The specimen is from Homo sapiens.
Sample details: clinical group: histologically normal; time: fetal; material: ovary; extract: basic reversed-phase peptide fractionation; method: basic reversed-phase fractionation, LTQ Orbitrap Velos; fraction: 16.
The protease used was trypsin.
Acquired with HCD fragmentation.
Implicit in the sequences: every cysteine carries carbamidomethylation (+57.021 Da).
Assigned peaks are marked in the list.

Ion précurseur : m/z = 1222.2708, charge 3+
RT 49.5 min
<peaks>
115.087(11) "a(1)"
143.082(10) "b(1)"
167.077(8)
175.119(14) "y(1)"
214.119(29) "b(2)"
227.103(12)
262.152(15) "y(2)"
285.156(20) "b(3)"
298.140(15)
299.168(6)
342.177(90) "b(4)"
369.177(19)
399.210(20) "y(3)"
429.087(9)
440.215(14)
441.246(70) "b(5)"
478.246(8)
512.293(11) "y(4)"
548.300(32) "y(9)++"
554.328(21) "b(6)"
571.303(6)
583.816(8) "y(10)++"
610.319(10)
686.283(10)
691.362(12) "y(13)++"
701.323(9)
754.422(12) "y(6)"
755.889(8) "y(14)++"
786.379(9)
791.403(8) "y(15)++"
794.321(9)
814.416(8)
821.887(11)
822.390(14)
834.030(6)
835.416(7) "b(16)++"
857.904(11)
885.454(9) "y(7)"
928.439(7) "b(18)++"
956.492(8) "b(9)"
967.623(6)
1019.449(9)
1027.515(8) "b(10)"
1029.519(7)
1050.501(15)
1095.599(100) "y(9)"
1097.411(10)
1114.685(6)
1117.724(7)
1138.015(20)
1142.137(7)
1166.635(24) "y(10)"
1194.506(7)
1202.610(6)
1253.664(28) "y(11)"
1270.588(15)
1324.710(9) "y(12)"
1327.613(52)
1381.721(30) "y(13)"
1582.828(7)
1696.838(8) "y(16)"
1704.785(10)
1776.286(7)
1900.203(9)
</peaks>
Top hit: [Carbamyl]-VAAGVLCELAQDKEAADAIDAEGASAPLMELLHSR 99%
Calculated mass: 3663.7873 Da
Precursor error: +0.9 ppm
Explained intensity: 61%
Order taken from the database: C7-L9, Q11-A16, D17-A18, P27-L28, E30-L31